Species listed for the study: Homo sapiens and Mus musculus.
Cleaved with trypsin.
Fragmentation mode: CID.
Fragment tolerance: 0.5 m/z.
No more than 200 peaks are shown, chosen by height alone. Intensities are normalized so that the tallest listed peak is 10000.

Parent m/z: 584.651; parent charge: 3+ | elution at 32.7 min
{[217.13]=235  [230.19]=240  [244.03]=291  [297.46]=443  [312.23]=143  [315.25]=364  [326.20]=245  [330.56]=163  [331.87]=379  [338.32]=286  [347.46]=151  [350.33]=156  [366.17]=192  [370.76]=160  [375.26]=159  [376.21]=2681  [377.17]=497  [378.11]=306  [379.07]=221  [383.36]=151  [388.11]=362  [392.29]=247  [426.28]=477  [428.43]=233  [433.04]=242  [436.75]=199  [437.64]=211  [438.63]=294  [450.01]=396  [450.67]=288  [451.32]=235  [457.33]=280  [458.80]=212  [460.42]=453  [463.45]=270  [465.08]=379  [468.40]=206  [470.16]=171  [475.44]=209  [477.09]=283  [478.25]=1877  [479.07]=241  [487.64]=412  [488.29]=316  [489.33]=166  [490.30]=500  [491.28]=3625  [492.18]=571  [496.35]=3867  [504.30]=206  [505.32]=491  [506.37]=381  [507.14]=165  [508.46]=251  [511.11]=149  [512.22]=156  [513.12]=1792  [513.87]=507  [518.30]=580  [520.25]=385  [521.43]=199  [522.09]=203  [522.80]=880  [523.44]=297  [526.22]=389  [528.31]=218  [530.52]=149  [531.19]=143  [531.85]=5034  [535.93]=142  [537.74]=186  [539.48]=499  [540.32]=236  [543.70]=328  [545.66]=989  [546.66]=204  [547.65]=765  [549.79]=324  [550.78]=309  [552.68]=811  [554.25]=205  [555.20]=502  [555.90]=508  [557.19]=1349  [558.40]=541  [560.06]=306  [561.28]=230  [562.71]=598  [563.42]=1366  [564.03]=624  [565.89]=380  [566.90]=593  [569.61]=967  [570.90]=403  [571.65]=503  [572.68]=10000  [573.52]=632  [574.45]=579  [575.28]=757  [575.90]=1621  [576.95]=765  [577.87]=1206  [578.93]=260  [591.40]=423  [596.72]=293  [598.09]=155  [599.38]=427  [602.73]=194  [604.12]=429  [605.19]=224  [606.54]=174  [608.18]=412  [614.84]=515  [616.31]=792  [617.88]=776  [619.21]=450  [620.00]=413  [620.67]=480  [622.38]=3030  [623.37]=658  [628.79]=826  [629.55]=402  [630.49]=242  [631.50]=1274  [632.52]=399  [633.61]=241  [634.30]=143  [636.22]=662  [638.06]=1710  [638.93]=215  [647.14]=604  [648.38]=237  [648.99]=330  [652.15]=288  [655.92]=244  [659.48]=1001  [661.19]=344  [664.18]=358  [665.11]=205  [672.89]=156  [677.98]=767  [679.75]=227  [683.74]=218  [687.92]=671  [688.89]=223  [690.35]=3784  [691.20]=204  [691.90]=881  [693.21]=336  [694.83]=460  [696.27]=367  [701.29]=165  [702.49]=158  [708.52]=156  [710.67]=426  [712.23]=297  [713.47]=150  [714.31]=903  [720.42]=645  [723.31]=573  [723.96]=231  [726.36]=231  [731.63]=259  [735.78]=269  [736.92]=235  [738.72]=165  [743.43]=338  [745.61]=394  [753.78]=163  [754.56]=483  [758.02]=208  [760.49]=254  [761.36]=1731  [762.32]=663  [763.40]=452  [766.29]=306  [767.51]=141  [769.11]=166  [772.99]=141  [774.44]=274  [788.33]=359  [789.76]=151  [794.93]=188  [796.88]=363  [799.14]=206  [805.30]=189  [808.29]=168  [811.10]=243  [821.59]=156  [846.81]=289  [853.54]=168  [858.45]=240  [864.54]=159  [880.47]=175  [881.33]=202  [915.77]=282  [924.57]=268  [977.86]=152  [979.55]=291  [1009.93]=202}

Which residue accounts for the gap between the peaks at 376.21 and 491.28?
Delta = 115.07; match: aspartate (D) (residue mass 115.03).

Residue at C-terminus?
That is lysine (K).

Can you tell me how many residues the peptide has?
Residue count: 16.

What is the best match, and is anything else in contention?
  SGVAYIVAPSGSTADK[TMT6plex] (confidence 99%)

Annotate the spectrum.
376.21 is y1+ | 377.17 is y1+ isotope | 478.25 is b5+ | 479.07 is b5+ isotope | 491.28 is y2+ | 492.18 is y2+ isotope | 496.35 is y8++ | 522.80 is y9-H2O++ | 531.85 is y9++ | 545.66 is b12++ | 622.38 is b14-H2O++ | 628.79 is y11-H2O++ | 631.50 is b14++ | 638.06 is y11++ | 690.35 is b7+ | 691.20 is b7+ isotope | 761.36 is b8+ | 762.32 is b8+ isotope | 858.45 is b9+